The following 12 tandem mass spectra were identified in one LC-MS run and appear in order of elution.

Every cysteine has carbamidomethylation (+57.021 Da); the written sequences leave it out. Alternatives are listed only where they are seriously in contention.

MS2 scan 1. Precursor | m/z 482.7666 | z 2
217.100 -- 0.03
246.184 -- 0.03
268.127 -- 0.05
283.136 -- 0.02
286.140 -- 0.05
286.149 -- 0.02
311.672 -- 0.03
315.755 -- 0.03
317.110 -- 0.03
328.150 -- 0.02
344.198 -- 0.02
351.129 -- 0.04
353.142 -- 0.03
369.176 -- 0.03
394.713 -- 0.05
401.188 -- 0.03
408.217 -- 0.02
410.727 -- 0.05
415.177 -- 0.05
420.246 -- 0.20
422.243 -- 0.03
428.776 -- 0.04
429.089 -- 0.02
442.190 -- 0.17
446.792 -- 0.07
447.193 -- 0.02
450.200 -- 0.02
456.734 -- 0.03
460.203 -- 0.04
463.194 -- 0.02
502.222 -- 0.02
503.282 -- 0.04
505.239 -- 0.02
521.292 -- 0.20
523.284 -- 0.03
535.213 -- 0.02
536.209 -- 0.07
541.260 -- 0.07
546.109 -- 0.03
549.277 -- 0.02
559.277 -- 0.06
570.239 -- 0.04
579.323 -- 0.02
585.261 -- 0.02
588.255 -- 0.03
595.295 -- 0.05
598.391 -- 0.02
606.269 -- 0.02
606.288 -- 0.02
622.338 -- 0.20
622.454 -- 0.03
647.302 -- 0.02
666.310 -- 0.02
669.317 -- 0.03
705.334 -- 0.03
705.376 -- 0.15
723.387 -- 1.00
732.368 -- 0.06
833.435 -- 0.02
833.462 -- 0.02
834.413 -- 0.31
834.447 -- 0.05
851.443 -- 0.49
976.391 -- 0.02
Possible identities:
- IQTTTSSVK (secure)
Peak assignments: y2 (246.184) | y4 (420.246) | y5 (521.292) | y6 (622.338) | y6 2+ (311.672) | y7 (723.387) | y8 (851.443) | y5-H2O (503.282) | y7-H2O (705.376) | y8-H2O (833.435) | y8-NH3 (834.413)

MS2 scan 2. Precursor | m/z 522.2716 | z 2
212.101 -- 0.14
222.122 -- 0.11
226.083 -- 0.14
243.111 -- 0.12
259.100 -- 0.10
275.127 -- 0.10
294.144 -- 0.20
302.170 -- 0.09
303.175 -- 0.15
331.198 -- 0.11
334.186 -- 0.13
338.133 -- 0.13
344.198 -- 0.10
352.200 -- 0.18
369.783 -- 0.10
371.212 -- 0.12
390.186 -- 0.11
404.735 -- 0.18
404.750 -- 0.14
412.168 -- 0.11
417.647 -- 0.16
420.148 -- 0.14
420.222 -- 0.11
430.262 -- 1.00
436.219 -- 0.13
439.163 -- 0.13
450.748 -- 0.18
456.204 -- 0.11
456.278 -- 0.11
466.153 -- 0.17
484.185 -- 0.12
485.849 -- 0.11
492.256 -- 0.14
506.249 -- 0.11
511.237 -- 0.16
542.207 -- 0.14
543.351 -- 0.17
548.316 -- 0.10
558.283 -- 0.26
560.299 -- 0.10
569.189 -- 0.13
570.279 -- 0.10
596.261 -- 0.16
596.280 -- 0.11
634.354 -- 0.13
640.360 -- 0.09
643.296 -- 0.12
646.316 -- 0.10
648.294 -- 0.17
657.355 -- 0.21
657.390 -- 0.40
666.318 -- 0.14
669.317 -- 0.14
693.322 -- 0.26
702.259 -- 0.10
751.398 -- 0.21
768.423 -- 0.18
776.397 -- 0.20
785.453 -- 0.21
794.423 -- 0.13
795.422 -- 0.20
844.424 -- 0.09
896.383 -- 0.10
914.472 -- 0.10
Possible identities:
- EEQNIPVSK (secure)
Peak assignments: y4 (430.262) | y5 (543.351) | y6 (657.390) | y7 (785.453) | y6-NH3 (640.360) | y7-NH3 (768.423) | b5-H2O (596.261) | b6-H2O (693.322)

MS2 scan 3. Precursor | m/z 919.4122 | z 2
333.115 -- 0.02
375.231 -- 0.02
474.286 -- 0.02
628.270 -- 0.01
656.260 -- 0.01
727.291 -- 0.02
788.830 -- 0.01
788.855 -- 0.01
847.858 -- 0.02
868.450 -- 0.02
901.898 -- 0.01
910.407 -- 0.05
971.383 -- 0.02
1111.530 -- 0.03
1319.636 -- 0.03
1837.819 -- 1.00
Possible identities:
- TCAWHAGADHQEVLDK (probable)
Peak assignments: y3 (375.231) | y4 (474.286) | y7 (868.450) | y10 (1111.530) | y12 (1319.636) | b5 (656.260) | b6 (727.291) | b14 2+ (788.855) | parent-H2O 2+ (910.407) | parent (1837.819)

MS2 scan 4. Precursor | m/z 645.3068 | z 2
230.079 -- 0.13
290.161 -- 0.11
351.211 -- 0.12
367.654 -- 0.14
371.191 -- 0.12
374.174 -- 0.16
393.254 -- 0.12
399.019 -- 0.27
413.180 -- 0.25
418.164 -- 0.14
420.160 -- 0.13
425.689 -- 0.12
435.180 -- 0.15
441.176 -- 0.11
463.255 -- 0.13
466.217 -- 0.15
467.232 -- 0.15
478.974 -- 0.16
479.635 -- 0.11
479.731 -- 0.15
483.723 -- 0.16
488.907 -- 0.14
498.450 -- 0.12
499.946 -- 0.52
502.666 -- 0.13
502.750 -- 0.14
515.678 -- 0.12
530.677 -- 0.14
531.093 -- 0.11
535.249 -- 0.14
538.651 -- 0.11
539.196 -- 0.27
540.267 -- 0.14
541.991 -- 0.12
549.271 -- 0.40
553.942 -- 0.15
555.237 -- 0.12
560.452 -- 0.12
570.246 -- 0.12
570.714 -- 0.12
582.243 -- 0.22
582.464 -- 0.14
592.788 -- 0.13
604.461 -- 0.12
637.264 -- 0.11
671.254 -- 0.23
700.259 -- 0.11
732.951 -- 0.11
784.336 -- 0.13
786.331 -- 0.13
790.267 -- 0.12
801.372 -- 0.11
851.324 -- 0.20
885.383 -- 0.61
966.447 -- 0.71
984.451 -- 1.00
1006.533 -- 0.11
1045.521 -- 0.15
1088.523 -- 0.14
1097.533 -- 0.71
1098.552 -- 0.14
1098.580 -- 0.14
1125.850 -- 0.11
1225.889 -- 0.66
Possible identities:
- TTNGCHLTVISS (secure)
Peak assignments: b6 (671.254) | b7 (784.336) | b8 (885.383) | b9 (984.451) | b10 (1097.533) | b10 2+ (549.271) | b11 2+ (592.788) | b9-H2O (966.447) | b9-H2O 2+ (483.723) | b10-H2O 2+ (540.267)

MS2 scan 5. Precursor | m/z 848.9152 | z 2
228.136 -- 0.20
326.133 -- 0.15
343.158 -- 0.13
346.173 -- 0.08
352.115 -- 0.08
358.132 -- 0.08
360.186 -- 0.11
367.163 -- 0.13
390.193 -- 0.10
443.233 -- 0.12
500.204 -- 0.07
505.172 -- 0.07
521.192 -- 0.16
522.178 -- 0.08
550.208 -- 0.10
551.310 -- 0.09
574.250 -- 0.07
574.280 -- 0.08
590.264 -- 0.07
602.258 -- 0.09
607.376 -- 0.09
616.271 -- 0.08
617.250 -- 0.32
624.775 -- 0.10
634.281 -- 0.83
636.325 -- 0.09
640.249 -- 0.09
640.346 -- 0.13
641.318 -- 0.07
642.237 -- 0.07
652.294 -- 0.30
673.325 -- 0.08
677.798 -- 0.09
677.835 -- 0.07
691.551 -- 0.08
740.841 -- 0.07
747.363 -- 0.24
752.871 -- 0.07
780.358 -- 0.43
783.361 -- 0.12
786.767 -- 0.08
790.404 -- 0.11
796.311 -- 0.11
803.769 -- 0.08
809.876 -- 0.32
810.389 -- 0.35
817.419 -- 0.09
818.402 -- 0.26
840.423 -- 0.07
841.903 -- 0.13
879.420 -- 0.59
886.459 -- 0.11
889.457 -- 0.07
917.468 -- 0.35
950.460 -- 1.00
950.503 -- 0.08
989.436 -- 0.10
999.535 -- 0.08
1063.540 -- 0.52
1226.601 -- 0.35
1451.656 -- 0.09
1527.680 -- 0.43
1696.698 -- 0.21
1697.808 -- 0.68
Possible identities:
- INDQYIAVQGAEM[Oxidation]TK (secure)
Peak assignments: y6 (652.294) | y7 (780.358) | y8 (879.420) | y9 (950.460) | y10 (1063.540) | y11 (1226.601) | y12 2+ (677.835) | b2 (228.136) | b3 (343.158) | b5 (634.281) | b6 (747.363) | b7 (818.402) | b8 (917.468) | y9-CH4SO (886.459) | y10-CH4SO (999.535) | y14-H2O 2+ (783.361) | b3-NH3 (326.133) | b5-H2O (616.271) | b5-NH3 (617.250) | a7 (790.404) | internal-NDQ (358.132)

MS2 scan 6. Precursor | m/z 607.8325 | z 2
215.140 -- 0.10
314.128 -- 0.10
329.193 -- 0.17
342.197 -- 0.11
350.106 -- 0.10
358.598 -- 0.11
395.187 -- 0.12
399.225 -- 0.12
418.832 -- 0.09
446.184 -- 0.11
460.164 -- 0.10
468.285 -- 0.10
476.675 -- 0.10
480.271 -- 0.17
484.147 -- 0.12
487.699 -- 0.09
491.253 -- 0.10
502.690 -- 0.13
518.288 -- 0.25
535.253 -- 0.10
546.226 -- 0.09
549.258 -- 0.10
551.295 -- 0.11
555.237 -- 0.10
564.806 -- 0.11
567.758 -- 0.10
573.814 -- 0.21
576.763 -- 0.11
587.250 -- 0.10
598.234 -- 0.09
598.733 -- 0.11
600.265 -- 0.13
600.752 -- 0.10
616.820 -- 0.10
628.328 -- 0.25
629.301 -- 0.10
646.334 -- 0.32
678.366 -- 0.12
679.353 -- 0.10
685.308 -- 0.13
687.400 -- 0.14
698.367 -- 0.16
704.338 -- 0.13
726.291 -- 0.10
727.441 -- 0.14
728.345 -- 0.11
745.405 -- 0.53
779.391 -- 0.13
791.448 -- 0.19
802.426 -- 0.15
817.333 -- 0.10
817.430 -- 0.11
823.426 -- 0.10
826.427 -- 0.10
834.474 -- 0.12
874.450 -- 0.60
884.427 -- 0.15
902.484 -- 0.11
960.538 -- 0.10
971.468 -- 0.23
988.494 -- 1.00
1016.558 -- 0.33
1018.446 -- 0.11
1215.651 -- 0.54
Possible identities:
- LLNEVQELEK (secure)
Peak assignments: y4 (518.288) | y5 (646.334) | y6 (745.405) | y7 (874.450) | y8 (988.494) | y9 2+ (551.295) | b7 (826.427) | y5-H2O (628.328) | y8-NH3 (971.468)

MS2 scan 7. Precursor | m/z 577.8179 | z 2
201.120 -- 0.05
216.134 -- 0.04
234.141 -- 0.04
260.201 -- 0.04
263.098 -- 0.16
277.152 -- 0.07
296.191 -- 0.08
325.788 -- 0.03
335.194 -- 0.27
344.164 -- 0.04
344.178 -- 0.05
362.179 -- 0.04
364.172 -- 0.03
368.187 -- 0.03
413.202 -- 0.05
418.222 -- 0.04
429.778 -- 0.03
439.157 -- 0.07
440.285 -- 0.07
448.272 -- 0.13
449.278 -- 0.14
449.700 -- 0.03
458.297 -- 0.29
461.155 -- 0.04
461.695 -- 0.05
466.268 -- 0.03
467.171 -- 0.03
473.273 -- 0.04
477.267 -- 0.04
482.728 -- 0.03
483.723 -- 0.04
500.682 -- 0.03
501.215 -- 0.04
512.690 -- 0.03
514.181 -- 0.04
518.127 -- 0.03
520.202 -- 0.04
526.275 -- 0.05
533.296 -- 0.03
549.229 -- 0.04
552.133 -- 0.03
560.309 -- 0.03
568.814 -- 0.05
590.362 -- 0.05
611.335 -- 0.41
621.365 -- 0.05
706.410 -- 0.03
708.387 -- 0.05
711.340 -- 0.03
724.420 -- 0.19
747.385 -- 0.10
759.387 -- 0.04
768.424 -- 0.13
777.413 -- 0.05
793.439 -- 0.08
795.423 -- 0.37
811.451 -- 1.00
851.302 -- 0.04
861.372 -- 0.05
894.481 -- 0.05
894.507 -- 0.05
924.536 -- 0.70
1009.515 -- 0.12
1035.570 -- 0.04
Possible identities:
- TEISLYLTSK (secure)
Peak assignments: y2 (234.141) | y3 (335.194) | y4 (448.272) | y5 (611.335) | y6 (724.420) | y7 (811.451) | y8 (924.536) | b3 (344.178) | y2-H2O (216.134) | y6-H2O (706.410) | y7-H2O (793.439) | y9-H2O (1035.570) | b4-H2O (413.202) | b5-H2O (526.275) | parent-H2O 2+ (568.814) | internal-IS (201.120) | internal-LY (277.152) | internal-ISLY (477.267)
Likely also present: FDVSSYPTLK [z=2] - b2 (263.098) | y4 (458.297) | y6 (708.387) | y7 (795.423) | y8 (894.481) | y9 (1009.515)

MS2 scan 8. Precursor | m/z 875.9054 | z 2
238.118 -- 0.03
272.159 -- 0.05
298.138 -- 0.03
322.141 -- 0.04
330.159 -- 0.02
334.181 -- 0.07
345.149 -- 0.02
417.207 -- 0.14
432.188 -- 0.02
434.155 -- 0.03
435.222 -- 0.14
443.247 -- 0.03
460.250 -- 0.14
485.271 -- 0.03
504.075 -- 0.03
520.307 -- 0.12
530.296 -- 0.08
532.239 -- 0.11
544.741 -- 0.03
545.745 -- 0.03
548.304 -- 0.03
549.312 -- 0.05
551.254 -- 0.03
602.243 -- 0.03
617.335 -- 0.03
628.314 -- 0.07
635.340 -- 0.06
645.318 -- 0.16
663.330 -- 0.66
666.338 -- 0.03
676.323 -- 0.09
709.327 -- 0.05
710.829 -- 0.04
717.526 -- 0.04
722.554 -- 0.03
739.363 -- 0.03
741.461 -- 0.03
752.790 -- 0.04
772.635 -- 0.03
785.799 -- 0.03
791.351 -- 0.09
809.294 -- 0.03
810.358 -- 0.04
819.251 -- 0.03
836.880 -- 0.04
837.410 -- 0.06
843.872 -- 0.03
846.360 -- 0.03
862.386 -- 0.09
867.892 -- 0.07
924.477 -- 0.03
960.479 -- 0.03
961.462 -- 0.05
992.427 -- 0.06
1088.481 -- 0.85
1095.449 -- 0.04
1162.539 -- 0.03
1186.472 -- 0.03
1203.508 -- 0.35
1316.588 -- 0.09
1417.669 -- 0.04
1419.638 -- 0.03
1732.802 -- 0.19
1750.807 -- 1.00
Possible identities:
- YGLTLDPEADSETPSR (secure)
Peak assignments: y4 (460.250) | y6 (676.323) | y7 (791.351) | y8 (862.386) | y10 (1088.481) | y10 2+ (544.741) | y11 (1203.508) | y12 (1316.588) | y13 2+ (709.327) | b3 (334.181) | b4 (435.222) | b5 (548.304) | b6 (663.330) | b9 (960.479) | b11 (1162.539) | y11-NH3 (1186.472) | b4-H2O (417.207) | b5-H2O (530.296) | b6-H2O (645.318) | a5 (520.307) | a6 (635.340) | parent (1750.807) | internal-GLT (272.159) | internal-PEA (298.138) | internal-LTLD (443.247)

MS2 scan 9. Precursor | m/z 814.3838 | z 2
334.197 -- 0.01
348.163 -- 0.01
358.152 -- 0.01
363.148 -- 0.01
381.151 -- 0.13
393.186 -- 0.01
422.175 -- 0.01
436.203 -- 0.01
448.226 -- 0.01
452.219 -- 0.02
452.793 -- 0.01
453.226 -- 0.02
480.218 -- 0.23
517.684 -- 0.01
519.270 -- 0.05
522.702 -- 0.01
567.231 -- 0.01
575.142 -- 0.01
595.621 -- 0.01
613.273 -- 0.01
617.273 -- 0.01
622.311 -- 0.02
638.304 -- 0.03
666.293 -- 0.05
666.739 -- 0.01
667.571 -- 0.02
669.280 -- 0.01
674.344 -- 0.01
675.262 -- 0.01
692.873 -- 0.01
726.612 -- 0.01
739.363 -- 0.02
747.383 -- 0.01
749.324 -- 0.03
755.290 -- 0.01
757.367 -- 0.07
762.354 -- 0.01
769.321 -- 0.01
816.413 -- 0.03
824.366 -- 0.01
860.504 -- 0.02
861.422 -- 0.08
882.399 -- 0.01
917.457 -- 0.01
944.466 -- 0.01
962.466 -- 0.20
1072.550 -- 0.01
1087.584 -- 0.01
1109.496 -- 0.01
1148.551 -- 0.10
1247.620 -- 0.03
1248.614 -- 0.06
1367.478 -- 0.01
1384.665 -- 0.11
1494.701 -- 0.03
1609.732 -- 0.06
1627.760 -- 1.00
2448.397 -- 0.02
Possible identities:
- DQHVWTGGLDACLR (secure)
Peak assignments: y3 (448.226) | y4 (519.270) | y6 (747.383) | y8 (861.422) | y9 (962.466) | y10 (1148.551) | y11 (1247.620) | y12 (1384.665) | b3 (381.151) | b4 (480.218) | b5 (666.293) | b7 (824.366) | b10 (1109.496) | y5-NH3 (617.273) | y9-H2O (944.466) | y13-H2O (1494.701) | b3-H2O (363.148) | b6-H2O (749.324) | a5 (638.304) | parent (1627.760)

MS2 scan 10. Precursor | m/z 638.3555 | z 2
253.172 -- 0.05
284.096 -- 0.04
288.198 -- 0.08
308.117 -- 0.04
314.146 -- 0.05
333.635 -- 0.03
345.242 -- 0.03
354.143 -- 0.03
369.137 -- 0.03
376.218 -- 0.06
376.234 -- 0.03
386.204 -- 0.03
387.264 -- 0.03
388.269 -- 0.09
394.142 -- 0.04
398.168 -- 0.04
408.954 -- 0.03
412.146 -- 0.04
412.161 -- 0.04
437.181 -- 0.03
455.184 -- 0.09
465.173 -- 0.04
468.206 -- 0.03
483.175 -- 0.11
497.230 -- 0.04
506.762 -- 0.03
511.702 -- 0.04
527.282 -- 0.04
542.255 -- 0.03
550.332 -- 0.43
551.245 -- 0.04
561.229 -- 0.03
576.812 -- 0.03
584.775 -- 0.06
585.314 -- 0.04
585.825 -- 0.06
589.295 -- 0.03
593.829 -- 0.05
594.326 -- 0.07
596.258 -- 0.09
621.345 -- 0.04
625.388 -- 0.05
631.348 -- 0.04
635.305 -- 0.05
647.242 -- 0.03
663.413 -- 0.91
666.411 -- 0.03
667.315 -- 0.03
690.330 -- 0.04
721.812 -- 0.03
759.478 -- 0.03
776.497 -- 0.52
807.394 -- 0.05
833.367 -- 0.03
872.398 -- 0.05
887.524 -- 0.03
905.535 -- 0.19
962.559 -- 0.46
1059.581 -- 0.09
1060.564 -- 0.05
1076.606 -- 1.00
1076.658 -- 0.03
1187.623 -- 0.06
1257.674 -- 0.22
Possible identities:
- AQNGEILYVLR (secure)
Peak assignments: y2 (288.198) | y3 (387.264) | y4 (550.332) | y5 (663.413) | y6 (776.497) | y7 (905.535) | y8 (962.559) | y9 (1076.606) | b3 (314.146) | y6-NH3 (759.478) | y7-H2O (887.524) | y9-NH3 (1059.581) | y10-NH3 (1187.623) | y10-H2O 2+ (593.829) | y10-NH3 2+ (594.326) | b4-NH3 (354.143) | b5-NH3 (483.175) | b6-NH3 (596.258) | b8-NH3 (872.398) | internal-LYV (376.218)

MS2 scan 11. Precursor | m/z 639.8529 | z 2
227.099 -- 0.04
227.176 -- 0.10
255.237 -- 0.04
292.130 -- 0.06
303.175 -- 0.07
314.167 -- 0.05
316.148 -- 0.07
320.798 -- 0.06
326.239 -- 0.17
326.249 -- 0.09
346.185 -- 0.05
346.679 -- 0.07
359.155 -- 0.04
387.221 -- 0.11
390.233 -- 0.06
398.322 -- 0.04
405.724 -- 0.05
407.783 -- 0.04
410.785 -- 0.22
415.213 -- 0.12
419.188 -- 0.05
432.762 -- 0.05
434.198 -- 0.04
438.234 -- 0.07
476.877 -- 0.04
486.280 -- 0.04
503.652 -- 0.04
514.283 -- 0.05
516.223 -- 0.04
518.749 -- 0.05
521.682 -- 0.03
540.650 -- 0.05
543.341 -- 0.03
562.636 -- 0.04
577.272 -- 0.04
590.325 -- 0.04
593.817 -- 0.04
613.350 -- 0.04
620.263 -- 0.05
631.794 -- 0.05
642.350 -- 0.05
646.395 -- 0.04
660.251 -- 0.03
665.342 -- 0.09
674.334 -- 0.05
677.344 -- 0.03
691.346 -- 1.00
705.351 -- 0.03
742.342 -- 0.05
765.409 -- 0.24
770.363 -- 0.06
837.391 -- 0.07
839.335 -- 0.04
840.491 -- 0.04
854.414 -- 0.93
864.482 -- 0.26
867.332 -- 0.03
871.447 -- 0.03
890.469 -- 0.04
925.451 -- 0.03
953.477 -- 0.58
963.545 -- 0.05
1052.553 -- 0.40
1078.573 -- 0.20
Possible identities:
- SLDVVVDLYQK (secure)
Peak assignments: y3 (438.234) | y6 (765.409) | y7 (864.482) | y8 (963.545) | y9 (1078.573) | b3 (316.148) | b4 (415.213) | b5 (514.283) | b6 (613.350) | a4 (387.221)

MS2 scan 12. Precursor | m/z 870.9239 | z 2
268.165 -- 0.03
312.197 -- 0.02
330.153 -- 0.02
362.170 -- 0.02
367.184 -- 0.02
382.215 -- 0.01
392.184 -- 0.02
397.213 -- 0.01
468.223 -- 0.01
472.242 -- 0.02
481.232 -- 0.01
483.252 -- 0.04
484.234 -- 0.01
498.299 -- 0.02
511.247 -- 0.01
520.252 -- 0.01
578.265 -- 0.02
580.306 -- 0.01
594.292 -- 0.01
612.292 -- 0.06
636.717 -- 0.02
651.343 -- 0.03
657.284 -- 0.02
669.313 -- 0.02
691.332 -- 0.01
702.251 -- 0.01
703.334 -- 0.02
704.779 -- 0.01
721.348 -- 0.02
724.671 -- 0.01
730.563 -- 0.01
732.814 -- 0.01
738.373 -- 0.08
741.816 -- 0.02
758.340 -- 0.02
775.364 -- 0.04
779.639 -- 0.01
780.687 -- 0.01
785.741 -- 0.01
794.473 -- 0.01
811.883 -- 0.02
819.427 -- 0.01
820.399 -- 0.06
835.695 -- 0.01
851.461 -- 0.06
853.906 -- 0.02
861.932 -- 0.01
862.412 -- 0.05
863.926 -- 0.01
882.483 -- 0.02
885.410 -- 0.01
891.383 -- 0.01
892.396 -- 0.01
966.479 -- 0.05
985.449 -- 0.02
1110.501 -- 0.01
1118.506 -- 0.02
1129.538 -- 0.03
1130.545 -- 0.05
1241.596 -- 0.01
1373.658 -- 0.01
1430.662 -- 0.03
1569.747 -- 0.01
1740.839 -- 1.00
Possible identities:
- TPLGNEYDLSALYER (secure)
Peak assignments: y4 (580.306) | y5 (651.343) | y6 (738.373) | y7 (851.461) | y8 (966.479) | y9 (1129.538) | y14 2+ (820.399) | b3 (312.197) | b5 (483.252) | b6 (612.292) | b7 (775.364) | y6-NH3 (721.348) | y14-NH3 2+ (811.883) | b6-H2O (594.292) | b7-NH3 (758.340) | b9-H2O (985.449) | parent-H2O 2+ (861.932) | parent-NH3 2+ (862.412) | parent (1740.839) | internal-PLG (268.165) | internal-PLGNE (511.247)

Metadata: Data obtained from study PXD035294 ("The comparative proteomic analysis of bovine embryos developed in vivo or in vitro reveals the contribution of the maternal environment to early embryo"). Sample origin: Bos taurus. Sample conditions: material: pool of 4 embryos; time: 8-12 cell stage. The protease here was trypsin. Instrument used: timsTOF.